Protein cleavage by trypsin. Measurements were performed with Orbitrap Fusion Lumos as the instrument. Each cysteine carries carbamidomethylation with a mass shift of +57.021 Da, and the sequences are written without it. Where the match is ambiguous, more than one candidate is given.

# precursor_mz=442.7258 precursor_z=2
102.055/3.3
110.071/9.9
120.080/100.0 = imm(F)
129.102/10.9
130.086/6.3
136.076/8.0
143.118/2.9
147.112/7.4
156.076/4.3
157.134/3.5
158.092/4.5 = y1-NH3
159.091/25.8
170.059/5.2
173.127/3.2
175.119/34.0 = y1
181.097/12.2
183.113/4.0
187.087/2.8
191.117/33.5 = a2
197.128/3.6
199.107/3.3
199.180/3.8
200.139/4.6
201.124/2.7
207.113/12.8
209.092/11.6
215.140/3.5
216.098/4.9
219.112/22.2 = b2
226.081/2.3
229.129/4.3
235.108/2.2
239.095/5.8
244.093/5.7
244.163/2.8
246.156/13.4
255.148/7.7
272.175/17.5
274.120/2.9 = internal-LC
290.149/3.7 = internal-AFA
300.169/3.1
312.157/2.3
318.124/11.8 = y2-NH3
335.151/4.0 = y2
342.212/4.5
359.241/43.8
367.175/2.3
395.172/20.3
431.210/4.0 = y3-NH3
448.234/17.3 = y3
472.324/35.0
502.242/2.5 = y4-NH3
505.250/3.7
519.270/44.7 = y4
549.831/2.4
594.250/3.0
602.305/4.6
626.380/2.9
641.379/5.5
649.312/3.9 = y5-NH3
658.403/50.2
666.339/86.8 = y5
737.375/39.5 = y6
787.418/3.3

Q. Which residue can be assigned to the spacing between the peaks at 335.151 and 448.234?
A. The spacing of 113.083 matches leucine or isoleucine (L/I), whose residue mass is 113.084.

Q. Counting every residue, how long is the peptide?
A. A total of 7 residues.

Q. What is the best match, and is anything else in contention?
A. FAFALCR
Match probability: 99%

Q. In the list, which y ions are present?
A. y1, y2, y3, y4, y5 and y6.